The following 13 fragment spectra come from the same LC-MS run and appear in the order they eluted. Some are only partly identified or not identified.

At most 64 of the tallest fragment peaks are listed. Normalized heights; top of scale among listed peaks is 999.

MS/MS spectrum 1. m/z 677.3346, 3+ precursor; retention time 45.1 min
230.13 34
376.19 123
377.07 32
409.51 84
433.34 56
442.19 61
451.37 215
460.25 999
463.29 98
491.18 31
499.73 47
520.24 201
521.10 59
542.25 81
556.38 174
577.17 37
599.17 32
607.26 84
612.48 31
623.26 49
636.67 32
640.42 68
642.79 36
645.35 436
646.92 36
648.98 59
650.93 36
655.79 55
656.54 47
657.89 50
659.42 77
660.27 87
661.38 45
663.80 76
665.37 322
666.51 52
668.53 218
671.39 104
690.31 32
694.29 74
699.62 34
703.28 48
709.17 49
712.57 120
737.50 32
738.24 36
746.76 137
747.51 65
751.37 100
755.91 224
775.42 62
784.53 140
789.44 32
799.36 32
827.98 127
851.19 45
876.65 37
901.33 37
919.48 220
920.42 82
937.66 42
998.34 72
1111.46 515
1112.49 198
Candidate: LAHAC[+57.0215]GSDWIPAGSSGSK[+229.1629] - 0.90
Elemental formula: C84[13C]4H137N24[15N]O28S; Protein: Neurochondrin (NCDN, Q9UBB6); Order not fixed by the main ion series: L1-W9, P11-A12
Assigned peaks:
m/z 376.19: y1
m/z 377.07: y1 13C
m/z 460.25: y8 2+
m/z 463.29: y2
m/z 499.73: b9 2+
m/z 520.24: y3
m/z 521.10: y3 13C
m/z 556.38: b10 2+
m/z 607.26: y4
m/z 640.42: b12 2+
m/z 660.27: b13-H2O 2+ or b13-NH3 2+
m/z 668.53: b13 2+
m/z 671.39: precursor-H2O 3+
m/z 694.29: y5
m/z 712.57: b14 2+
m/z 746.76: b15-H2O 2+
m/z 751.37: y6
m/z 755.91: b15 2+
m/z 784.53: b16 2+
m/z 827.98: b17 2+
m/z 919.48: y8
m/z 920.42: y8 13C
m/z 998.34: b9
m/z 1111.46: b10
m/z 1112.49: b10 13C

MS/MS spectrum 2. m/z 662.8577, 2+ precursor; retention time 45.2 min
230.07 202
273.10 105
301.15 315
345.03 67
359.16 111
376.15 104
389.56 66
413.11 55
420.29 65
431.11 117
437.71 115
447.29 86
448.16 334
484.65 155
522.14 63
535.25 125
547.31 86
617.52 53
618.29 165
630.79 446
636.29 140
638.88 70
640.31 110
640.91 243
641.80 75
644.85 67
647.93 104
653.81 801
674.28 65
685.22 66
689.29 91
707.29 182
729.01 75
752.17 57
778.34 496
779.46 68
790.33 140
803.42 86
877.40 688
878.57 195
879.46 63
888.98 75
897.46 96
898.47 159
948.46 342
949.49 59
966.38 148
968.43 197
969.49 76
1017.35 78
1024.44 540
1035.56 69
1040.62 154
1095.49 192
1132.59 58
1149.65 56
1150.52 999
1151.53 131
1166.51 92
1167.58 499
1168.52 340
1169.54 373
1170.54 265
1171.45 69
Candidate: [+229.1629]-AFSTAAVASDR - 0.99
Elemental formula: C54[13C]4H94N15[15N]O19; Protein: Tubulointerstitial nephritis antigen-like (TINAGL1, Q9GZM7); Order not fixed by the main ion series: none
Assigned peaks:
m/z 273.10: a1 or y2-NH3
m/z 301.15: b1
m/z 345.03: y7 2+
m/z 359.16: y3-H2O
m/z 420.29: a2
m/z 431.11: y4-NH3
m/z 448.16: y4
m/z 535.25: b3
m/z 547.31: y5
m/z 618.29: y6 or b4-H2O
m/z 636.29: b4
m/z 653.81: precursor-H2O 2+
m/z 689.29: y7
m/z 707.29: b5
m/z 778.34: b6
m/z 779.46: b6 13C
m/z 790.33: y8
m/z 877.40: y9
m/z 878.57: y9 13C
m/z 948.46: b8
m/z 949.49: b8 13C
m/z 1017.35: b9-H2O
m/z 1024.44: y10
m/z 1035.56: b9
m/z 1132.59: b10-H2O
m/z 1150.52: b10
m/z 1151.53: b10 13C

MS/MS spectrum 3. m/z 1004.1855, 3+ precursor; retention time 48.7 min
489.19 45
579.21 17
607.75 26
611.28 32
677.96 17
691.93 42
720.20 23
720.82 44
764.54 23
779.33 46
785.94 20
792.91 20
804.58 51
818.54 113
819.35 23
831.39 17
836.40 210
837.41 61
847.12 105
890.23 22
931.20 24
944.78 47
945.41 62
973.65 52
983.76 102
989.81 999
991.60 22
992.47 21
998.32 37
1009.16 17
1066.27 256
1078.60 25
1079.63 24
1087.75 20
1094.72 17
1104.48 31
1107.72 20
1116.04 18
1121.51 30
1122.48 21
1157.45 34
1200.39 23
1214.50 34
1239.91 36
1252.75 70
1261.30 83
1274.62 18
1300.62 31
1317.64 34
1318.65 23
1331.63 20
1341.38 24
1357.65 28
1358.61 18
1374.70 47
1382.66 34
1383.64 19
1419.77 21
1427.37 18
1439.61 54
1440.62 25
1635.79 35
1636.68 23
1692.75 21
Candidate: [+229.1629]-SGDRGETGPAGPAGPVGPVGARGPAGPQ[+0.9840]GPR at M+1 - 0.90
Elemental formula: C124[13C]4H206N41[15N]O42; Protein: Collagen alpha-1(I) chain (COL1A1, P02452); Order not fixed by the main ion series: S1-D3, R4-E6, T7-A10, P12-A13, P15-V16, P18-V19, A21-Q28, G29-R31
Assigned peaks:
m/z 489.19: b3
m/z 607.75: b11 2+
m/z 691.93: b13 2+
m/z 785.94: y17 2+
m/z 818.54: b16 2+
m/z 831.39: b6
m/z 847.12: b17 2+
m/z 973.65: b20 2+
m/z 1104.48: y12-NH3
m/z 1121.51: y12
m/z 1122.48: y12 13C
m/z 1157.45: b10
m/z 1214.50: b11
m/z 1261.30: y28 2+
m/z 1300.62: y14-NH3
m/z 1317.64: y14
m/z 1341.38: b28 2+
m/z 1357.65: y15-NH3
m/z 1358.61: y15-NH3 13C
m/z 1374.70: y15
m/z 1382.66: b13
m/z 1383.64: b13 13C
m/z 1439.61: b14
m/z 1440.62: b14 13C
m/z 1635.79: b16
m/z 1636.68: b16 13C
m/z 1692.75: b17

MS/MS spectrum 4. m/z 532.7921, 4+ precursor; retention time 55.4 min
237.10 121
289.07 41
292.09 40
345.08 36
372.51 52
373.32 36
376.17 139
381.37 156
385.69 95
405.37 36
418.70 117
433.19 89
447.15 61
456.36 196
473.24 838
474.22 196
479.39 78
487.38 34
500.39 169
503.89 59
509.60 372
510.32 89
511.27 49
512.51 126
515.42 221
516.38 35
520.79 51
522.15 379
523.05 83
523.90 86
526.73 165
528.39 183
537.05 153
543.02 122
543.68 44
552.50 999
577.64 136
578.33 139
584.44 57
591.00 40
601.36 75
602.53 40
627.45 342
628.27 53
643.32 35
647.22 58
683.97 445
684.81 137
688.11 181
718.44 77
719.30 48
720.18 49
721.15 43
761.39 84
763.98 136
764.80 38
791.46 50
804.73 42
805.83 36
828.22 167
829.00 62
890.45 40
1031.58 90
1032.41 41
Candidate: [+229.1629]-ERLEEMHVLC[+57.0215]QPK[+229.1629] at M+1 - 0.99
Elemental formula: C86[13C]8H157N23[15N]2O26S2; Protein: EGF domain-specific O-linked N-acetylglucosamine transferase (EOGT, Q5NDL2); Order not fixed by the main ion series: E1-R2, L3-H7
Assigned peaks:
m/z 237.10: y2 2+
m/z 376.17: y1
m/z 381.37: y4 2+
m/z 385.69: b7 3+
m/z 418.70: b8 3+
m/z 456.36: b9 3+ or y2-NH3
m/z 473.24: y2
m/z 474.22: y2 13C
m/z 500.39: b6-H2O 2+
m/z 509.60: b6 2+ or b10 3+
m/z 515.42: b2
m/z 516.38: b2 13C
m/z 552.50: b11 3+
m/z 577.64: b7 2+
m/z 601.36: y3
m/z 627.45: b8 2+
m/z 683.97: b9 2+
m/z 761.39: y4
m/z 763.98: b10 2+
m/z 828.22: b11 2+

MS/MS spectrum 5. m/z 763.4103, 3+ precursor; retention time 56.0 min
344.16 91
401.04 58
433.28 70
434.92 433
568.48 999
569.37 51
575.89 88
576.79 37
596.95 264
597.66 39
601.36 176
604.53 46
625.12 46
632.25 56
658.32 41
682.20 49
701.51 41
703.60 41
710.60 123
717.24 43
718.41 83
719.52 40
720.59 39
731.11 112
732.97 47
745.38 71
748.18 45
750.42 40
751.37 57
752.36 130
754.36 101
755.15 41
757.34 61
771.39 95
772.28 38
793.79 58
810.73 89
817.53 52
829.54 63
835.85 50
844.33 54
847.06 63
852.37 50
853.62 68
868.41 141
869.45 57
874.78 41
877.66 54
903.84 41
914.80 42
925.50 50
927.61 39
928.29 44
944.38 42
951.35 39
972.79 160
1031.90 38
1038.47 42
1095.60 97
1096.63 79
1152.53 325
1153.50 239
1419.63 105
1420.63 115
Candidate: [+229.1629]-TGPP[+15.9949]GPSGISGPP[+15.9949]GPP[+15.9949]GPAGK[+229.1629] - 0.35
Assigned peaks:
m/z 433.28: y2
m/z 434.92: y7 2+
m/z 568.48: y10 2+
m/z 596.95: y11 2+
m/z 601.36: y4
m/z 658.32: y5
m/z 710.60: b14 2+
m/z 750.42: b15-H2O 2+
m/z 752.36: b6
m/z 754.36: y6-NH3
m/z 771.39: y6
m/z 772.28: y6 13C
m/z 817.53: y16 2+
m/z 844.33: b17 2+
m/z 868.41: y7
m/z 869.45: y7 13C
m/z 925.50: y8
m/z 1038.47: y9
m/z 1420.63: b14

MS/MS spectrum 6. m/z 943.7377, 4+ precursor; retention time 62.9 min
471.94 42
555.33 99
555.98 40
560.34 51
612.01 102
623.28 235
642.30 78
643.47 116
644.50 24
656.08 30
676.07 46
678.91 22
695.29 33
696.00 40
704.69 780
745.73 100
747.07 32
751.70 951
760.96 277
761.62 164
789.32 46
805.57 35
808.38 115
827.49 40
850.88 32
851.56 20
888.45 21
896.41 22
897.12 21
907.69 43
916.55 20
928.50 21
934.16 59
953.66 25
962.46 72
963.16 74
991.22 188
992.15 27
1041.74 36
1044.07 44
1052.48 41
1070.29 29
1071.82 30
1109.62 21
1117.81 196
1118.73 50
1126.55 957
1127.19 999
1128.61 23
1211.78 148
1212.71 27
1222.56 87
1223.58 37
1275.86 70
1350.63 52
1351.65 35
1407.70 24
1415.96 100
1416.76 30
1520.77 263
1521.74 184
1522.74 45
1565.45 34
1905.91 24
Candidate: [+229.1629]-GDTGPP[+15.9949]GPQGLQGLP[+15.9949]GTGGPP[+15.9949]GENGK[+229.1629]P[+15.9949]GEP[+15.9949]GPK[+229.1629] - 0.55
Assigned peaks:
m/z 471.94: y7 2+
m/z 555.33: b10 2+
m/z 560.34: b4
m/z 612.01: b11 2+
m/z 643.47: y4
m/z 644.50: y4 13C
m/z 678.91: y9 2+
m/z 704.69: b13 2+
m/z 745.73: y19-H2O 3+ or y19-NH3 3+
m/z 751.70: y19 3+
m/z 760.96: b14 2+
m/z 808.38: y21 3+
m/z 827.49: b7
m/z 934.16: y14 2+
m/z 962.46: y15 2+
m/z 991.22: y16 2+
m/z 1041.74: y17 2+
m/z 1052.48: b9
m/z 1070.29: y18 2+
m/z 1109.62: b10
m/z 1117.81: y19-H2O 2+
m/z 1126.55: y19 2+
m/z 1211.78: y21 2+
m/z 1222.56: b11
m/z 1223.58: b11 13C
m/z 1275.86: y22 2+
m/z 1350.63: b12
m/z 1351.65: b12 13C
m/z 1407.70: b13
m/z 1415.96: b26 2+ or y25-H2O 2+
m/z 1520.77: b14
m/z 1521.74: b14 13C
m/z 1565.45: b29 2+

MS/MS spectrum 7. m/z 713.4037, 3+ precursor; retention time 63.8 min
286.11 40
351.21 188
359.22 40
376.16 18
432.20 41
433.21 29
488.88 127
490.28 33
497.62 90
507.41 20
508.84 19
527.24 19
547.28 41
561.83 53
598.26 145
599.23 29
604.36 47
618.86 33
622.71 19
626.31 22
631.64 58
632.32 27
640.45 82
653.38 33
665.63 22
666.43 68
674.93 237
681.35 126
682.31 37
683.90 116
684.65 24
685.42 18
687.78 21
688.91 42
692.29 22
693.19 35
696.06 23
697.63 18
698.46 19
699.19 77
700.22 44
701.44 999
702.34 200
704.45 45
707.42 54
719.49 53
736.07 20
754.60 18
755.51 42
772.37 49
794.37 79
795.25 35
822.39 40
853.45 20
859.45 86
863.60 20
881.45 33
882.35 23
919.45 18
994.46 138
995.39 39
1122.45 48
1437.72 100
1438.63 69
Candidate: [+229.1629]-EPAAPVSIQR[+0.9840]SAPGGGGK[+229.1629] - 0.90
Elemental formula: C87[13C]8H158N24[15N]2O29; Protein: LIM and SH3 domain protein 1 (LASP1, Q14847); Order not fixed by the main ion series: E1-A3, P5-V6
Assigned peaks:
m/z 351.21: y6 2+
m/z 376.16: y1
m/z 490.28: y3
m/z 497.62: b8 2+
m/z 527.24: b3
m/z 547.28: y4
m/z 598.26: b4
m/z 599.23: b4 13C
m/z 604.36: y5
m/z 640.45: b10 2+
m/z 674.93: b11-H2O 2+
m/z 683.90: b11 2+
m/z 701.44: y6
m/z 702.34: y6 13C
m/z 719.49: b12 2+
m/z 772.37: y7
m/z 794.37: b6
m/z 795.25: b6 13C
m/z 859.45: y8
m/z 881.45: b7
m/z 882.35: b7 13C
m/z 994.46: b8
m/z 995.39: b8 13C
m/z 1122.45: b9
m/z 1437.72: b12
m/z 1438.63: b12 13C

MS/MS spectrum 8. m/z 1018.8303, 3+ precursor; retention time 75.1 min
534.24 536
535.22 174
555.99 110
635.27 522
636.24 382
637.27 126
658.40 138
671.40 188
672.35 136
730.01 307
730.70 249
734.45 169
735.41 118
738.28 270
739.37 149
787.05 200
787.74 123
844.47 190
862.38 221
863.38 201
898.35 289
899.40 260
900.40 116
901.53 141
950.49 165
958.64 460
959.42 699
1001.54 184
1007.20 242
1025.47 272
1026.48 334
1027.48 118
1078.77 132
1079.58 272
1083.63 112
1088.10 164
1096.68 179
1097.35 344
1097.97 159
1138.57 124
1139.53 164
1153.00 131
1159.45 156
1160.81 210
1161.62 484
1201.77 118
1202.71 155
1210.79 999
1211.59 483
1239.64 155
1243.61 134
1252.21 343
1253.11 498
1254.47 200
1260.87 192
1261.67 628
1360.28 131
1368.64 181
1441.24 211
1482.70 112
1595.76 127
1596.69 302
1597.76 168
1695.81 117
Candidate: [+229.1629]-QATAHC[+57.0215]PNSYVNNN[+0.9840]DIYQVTPVYR - 0.35; else [+229.1629]-QATAHC[+57.0215]PNSYVNN[+0.9840]NDIYQVTPVYR - 0.15; else [+229.1629]-QATAHC[+57.0215]PNSYVNNNDIYQ[+0.9840]VTPVYR - 0.15; else [+229.1629]-Q[+0.9840]ATAHC[+57.0215]PNSYVNNNDIYQVTPVYR - 0.05
Too few site-determining ions to place the modification firmly.
Assigned peaks for the first candidate:
m/z 534.24: y4
m/z 535.22: y4 13C
m/z 635.27: y5
m/z 730.01: b11 2+
m/z 734.45: y6
m/z 738.28: b5
m/z 739.37: b5 13C
m/z 787.05: b12 2+
m/z 862.38: y7
m/z 898.35: b6
m/z 901.53: b14 2+
m/z 959.42: b15 2+
m/z 1025.47: y8
m/z 1088.10: b17-H2O 2+
m/z 1097.35: b17 2+
m/z 1138.57: y9
m/z 1159.45: y19 2+
m/z 1160.81: b18 2+
m/z 1210.79: b19 2+
m/z 1252.21: b20-H2O 2+
m/z 1260.87: b20 2+
m/z 1368.64: y11
m/z 1482.70: y12
m/z 1596.69: y13
m/z 1597.76: y13 13C
m/z 1695.81: y14

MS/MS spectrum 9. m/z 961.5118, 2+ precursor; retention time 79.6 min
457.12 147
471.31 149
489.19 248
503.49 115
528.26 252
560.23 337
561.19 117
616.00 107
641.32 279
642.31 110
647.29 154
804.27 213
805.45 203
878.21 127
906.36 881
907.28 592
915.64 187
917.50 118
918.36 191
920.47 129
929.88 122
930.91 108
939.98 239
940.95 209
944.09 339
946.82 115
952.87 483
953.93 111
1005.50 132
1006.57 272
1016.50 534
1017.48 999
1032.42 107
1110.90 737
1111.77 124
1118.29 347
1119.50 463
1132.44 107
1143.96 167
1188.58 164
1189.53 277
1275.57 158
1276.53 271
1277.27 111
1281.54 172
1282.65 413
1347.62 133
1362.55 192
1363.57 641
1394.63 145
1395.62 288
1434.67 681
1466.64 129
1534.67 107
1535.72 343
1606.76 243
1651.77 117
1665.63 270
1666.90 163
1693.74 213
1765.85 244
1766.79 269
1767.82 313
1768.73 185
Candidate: [+229.1629]-SATASSGDVLYIAGQPR - 0.99
Elemental formula: C80[13C]4H137N22[15N]O28; Protein: Integrin alpha-1 (ITGA1, P56199); Order not fixed by the main ion series: S1-A2, G7-D8, G14-R17
Assigned peaks:
m/z 457.12: y4
m/z 471.31: b3-H2O
m/z 489.19: b3
m/z 528.26: y5
m/z 560.23: b4
m/z 561.19: b4 13C
m/z 641.32: y6
m/z 642.31: y6 13C
m/z 647.29: b5
m/z 804.27: y7
m/z 906.36: b8
m/z 907.28: b8 13C
m/z 917.50: y8
m/z 952.87: precursor-H2O 2+
m/z 1005.50: b9
m/z 1016.50: y9
m/z 1188.58: y11
m/z 1275.57: y12
m/z 1281.54: b11
m/z 1362.55: y13
m/z 1394.63: b12
m/z 1534.67: y15

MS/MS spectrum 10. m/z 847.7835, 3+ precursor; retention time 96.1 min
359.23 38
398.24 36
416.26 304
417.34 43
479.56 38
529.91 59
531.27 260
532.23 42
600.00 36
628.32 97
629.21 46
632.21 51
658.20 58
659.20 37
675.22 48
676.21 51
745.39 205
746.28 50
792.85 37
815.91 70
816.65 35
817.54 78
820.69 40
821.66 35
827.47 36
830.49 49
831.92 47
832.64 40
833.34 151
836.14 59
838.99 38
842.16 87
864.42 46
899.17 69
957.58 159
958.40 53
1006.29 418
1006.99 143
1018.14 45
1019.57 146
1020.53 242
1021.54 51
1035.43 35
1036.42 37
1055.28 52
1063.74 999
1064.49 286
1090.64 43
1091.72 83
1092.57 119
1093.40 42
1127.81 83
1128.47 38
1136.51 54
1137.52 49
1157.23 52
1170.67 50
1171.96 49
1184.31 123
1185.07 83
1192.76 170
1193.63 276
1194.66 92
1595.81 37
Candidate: [+229.1629]-EGDTLVLTC[+57.0215]AVTGNPRPN[+0.9840]QIR - 0.80; else [+229.1629]-EGDTLVLTC[+57.0215]AVTGNPRPNQ[+0.9840]IR - 0.15
Too few site-determining ions to place the modification firmly.
Protein: Cell adhesion molecule 4 (CADM4, Q8NFZ8)
Assigned peaks for the first candidate:
m/z 359.23: b1
m/z 416.26: y3 or b2
m/z 531.27: y4 or b3
m/z 628.32: y5
m/z 629.21: y5 13C
m/z 632.21: b4
m/z 745.39: b5
m/z 746.28: b5 13C
m/z 792.85: y14 2+
m/z 842.16: precursor-H2O 3+
m/z 899.17: y16 2+
m/z 957.58: b7
m/z 958.40: b7 13C
m/z 1006.29: y18 2+ or b17 2+
m/z 1063.74: y19 2+ or b18 2+
m/z 1127.81: b19 2+
m/z 1184.31: b20 2+

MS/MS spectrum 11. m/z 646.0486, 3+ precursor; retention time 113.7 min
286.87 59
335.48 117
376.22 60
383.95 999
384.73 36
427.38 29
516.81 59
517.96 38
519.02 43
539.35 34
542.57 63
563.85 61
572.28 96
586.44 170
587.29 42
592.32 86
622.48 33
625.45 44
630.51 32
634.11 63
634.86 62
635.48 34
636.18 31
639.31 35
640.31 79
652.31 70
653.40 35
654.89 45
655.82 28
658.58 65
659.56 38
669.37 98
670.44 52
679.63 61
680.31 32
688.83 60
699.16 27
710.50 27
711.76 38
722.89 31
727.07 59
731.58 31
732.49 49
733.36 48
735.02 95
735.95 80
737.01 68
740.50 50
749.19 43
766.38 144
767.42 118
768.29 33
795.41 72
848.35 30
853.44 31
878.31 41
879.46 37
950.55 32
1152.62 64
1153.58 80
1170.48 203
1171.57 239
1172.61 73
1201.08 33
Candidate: IQVVVLSASDASPPPVK[+229.1629] - 0.99
Elemental formula: C85[13C]4H151N20[15N]O26; Protein: Basement membrane-specific heparan sulfate proteoglycan core protein (HSPG2, P98160); Order not fixed by the main ion series: I1-V5, L6-A8, S9-A11, P15-V16
Assigned peaks:
m/z 335.48: y4 2+
m/z 376.22: y1
m/z 383.95: y5 2+
m/z 539.35: b5
m/z 563.85: y9 2+
m/z 572.28: y3
m/z 669.37: y4
m/z 670.44: y4 13C
m/z 766.38: y5
m/z 853.44: y6
m/z 1170.48: b12

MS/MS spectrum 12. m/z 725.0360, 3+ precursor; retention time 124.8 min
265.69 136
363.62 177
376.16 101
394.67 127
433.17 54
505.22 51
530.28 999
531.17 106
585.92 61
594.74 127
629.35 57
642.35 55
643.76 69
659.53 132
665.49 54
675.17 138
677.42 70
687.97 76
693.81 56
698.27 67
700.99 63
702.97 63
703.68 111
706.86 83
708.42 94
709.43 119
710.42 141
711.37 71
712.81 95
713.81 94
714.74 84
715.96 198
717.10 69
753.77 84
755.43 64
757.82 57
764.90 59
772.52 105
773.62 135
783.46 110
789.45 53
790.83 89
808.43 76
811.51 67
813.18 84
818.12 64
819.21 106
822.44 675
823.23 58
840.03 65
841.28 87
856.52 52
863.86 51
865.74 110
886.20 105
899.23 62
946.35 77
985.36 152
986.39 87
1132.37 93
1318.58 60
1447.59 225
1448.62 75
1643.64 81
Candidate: DVTHSTMNVFWEPVPGK[+229.1629] - 0.99
Elemental formula: C96[13C]4H150N23[15N]O28S; Protein: Collagen alpha-1(XII) chain (COL12A1, Q99715); Order not fixed by the main ion series: D1-N8
Assigned peaks:
m/z 265.69: y3 2+
m/z 363.62: y5 2+
m/z 376.16: y1
m/z 433.17: y2
m/z 530.28: y3
m/z 531.17: y3 13C
m/z 585.92: y8-H2O 2+
m/z 594.74: y8 2+
m/z 629.35: y4
m/z 708.42: y5-H2O
m/z 709.43: y5-NH3
m/z 757.82: y11-H2O 2+
m/z 808.43: y12-H2O 2+
m/z 822.44: b14 2+
m/z 886.20: b8
m/z 899.23: b16 2+
m/z 985.36: b9
m/z 986.39: b9 13C
m/z 1132.37: b10
m/z 1318.58: b11
m/z 1447.59: b12
m/z 1448.62: b12 13C
m/z 1643.64: b14

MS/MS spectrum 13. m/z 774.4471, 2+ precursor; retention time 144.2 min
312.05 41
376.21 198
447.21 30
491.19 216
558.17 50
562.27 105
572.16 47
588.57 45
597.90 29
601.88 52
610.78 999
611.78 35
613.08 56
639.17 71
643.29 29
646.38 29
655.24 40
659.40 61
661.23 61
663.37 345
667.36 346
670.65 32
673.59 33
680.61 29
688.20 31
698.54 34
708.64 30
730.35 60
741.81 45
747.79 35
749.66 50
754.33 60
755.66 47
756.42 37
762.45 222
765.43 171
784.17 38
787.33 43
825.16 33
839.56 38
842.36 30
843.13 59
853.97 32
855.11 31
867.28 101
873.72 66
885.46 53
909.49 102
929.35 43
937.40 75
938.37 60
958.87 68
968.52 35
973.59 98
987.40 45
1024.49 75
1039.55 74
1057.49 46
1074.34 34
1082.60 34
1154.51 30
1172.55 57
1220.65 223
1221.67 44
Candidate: ITLPVDFVTADK[+229.1629] - 0.99
Elemental formula: C69[13C]4H119N14[15N]O21; Protein: Phosphoglycerate kinase 1 (PGK1, P00558); Order not fixed by the main ion series: I1-T2, P4-V5
Assigned peaks:
m/z 376.21: y1
m/z 491.19: y2
m/z 562.27: y3
m/z 610.78: y9 2+
m/z 646.38: y4-NH3
m/z 663.37: y4
m/z 667.36: y10 2+
m/z 762.45: y5
m/z 765.43: precursor-H2O 2+
m/z 885.46: b8
m/z 909.49: y6
m/z 968.52: b9-H2O
m/z 1024.49: y7
m/z 1039.55: b10-H2O
m/z 1057.49: b10
m/z 1154.51: b11-H2O
m/z 1172.55: b11
m/z 1220.65: y9
m/z 1221.67: y9 13C

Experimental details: The sample is from Homo sapiens. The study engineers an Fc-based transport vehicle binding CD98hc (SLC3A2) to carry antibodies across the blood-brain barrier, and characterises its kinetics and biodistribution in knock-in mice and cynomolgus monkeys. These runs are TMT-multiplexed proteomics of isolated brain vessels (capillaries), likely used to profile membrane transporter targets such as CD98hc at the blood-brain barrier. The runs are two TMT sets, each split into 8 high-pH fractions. The enzyme used for digestion was trypsin. Spectra from Orbitrap Fusion, fragmentation method CID. Fragment m/z values are accurate only to about 0.5.